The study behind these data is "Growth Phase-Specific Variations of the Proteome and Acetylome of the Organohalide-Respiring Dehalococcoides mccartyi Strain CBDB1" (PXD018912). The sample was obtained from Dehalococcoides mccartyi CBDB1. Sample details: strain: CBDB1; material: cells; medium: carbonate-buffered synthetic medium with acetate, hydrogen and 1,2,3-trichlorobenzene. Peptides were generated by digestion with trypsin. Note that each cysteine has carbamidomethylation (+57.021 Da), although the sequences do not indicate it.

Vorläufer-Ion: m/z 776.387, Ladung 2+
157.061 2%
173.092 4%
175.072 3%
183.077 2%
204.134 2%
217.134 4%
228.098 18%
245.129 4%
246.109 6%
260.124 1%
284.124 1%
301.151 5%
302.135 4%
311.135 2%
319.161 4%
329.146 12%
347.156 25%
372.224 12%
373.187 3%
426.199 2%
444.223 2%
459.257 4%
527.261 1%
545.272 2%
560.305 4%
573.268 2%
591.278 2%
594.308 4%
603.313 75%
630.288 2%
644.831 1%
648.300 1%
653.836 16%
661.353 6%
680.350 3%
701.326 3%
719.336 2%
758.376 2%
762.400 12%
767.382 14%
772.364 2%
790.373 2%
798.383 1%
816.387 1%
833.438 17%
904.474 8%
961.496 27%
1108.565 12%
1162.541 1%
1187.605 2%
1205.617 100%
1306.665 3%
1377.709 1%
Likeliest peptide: SSATPFGAATTTSPAGK, confident, 99%
Modified residues: none
Elemental formula: C66H106N18O25
Explained intensity: 97%
Backbone bonds with an ion: 13 of 16
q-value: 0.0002
Source protein: Pyruvic-ferredoxin oxidoreductase, beta subunit (porB, A0A916NYG3)
Location: 150-166
Protein's organism: Dehalococcoides mccartyi
Observed mass: 1550.759 Da
Stretches of unproven order: P14-A15, G16-K17
Assignments: 157.061 [b2-H2O]; 173.092 [int AT]; 175.072 [b2]; 204.134 [y2]; 217.134 [int PF-CO]; 228.098 [b3-H2O]; 245.129 [int PF]; 246.109 [b3]; 260.124 [int SAT]; 301.151 [int GAAT]; 319.161 [a4]; 329.146 [b4-H2O]; 347.156 [b4]; 372.224 [y4]; 373.187 [y8-NH3++]; 426.199 [b5-H2O]; 444.223 [y10-NH3++]; 459.257 [y5]; 545.272 [int PFGAAT]; 560.305 [y6]; 573.268 [b6-H2O]; 591.278 [b6]; 594.308 [y13-H2O++]; 603.313 [y13++]; 630.288 [b7-H2O]; 644.831 [y14-H2O++]; 648.300 [b7]; 653.836 [y14++]; 661.353 [y7]; 680.350 [y15-H2O++]; 701.326 [b8-H2O]; 719.336 [b8]; 762.400 [y8]; 767.382 [prec-H2O++]; 772.364 [b9-H2O]; 790.373 [b9]; 833.438 [y9]; 904.474 [y10]; 961.496 [y11]; 1108.565 [y12]; 1162.541 [b13-H2O]; 1187.605 [y13-H2O]; 1205.617 [y13]; 1306.665 [y14]; 1377.709 [y15]